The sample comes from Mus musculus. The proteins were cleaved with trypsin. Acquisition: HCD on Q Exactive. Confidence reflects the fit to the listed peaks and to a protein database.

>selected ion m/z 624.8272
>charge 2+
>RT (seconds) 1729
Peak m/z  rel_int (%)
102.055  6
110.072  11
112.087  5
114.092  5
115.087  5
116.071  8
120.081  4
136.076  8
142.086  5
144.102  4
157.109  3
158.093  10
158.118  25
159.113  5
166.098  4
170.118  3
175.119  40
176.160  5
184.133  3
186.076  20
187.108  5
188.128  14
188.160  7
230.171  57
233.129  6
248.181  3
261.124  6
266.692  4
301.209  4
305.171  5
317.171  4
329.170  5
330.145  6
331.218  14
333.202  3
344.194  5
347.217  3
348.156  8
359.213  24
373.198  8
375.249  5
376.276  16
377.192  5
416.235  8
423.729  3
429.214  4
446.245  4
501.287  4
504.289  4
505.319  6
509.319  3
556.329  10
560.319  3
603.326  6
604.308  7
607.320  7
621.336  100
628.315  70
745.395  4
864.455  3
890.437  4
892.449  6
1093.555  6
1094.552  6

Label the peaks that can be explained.
102.055 immonium E
112.087 immonium R-NH3
136.076 immonium Y
157.109 y1-H2O
158.093 y1-NH3
159.113 int SV-CO
175.119 y1
187.108 int SV
230.171 intact tag
233.129 int PY-CO
261.124 int PY
330.145 int PYS-H2O
331.218 a1
344.194 y3-NH3
348.156 int PYS
359.213 b1
416.235 b2
603.326 y5-H2O
604.308 y5-NH3
621.336 y5
628.315 b4
890.437 y8

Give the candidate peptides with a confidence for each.
(+229.16)-EGPDPYSVR (95%)

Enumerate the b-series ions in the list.
b1, b2 and b4.

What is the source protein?
Zinc finger and BTB domain containing 47 (Zbtb47, E9PZ11), residues 185 to 193.

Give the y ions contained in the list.
y1, y5 and y8.